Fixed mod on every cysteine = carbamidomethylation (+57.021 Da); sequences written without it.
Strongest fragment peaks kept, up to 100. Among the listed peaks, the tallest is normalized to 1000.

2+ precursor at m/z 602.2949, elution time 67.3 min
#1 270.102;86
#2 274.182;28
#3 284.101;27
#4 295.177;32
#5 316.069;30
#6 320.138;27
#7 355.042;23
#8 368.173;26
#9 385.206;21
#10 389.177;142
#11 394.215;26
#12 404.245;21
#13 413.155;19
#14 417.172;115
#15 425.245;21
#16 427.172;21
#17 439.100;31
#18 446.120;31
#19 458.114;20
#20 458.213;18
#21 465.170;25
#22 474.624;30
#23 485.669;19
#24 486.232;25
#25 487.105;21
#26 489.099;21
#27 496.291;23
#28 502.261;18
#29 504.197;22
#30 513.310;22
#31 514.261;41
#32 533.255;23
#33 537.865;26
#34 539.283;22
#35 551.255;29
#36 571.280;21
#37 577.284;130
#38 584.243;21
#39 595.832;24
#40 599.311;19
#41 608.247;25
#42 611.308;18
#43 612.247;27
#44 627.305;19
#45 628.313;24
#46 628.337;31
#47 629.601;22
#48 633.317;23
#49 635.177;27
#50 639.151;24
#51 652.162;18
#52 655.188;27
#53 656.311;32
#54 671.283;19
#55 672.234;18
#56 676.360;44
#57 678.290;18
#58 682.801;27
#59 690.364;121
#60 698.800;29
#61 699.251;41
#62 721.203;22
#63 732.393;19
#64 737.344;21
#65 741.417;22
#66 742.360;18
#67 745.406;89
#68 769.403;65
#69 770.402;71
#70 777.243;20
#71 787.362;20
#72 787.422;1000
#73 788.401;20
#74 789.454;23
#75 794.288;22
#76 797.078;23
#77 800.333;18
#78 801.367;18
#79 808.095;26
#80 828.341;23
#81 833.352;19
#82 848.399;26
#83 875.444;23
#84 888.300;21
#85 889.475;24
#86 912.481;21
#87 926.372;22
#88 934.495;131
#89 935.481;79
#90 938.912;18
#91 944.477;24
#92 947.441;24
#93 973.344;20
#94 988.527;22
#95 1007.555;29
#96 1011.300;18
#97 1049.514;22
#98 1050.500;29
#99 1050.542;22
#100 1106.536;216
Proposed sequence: PGDFPLSSEVR (near certain)
Mods: none | Chemical formula: C53H82N14O18 | Precursor error: -14.9 ppm | Intensity explained: 50% | Bond coverage: 8 of 10 | Precursor neutral mass: 1202.575 Da
Fragment assignments:
787.422,y7
1106.536,y10
389.177,a4
934.495,y8
577.284,y5
690.364,y6
417.172,b4
270.102,b3
770.402,y7-NH3
274.182,y2
394.215,y7++
1049.514,y9
385.206,y7-H2O++
627.305,b6
599.311,a6
801.367,b8

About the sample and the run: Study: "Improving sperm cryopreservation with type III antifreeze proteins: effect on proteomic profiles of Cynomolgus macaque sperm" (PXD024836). Sample details: organism: Macaca fascicularis; material: sperm. Protease used: trypsin. MS used: timsTOF Pro.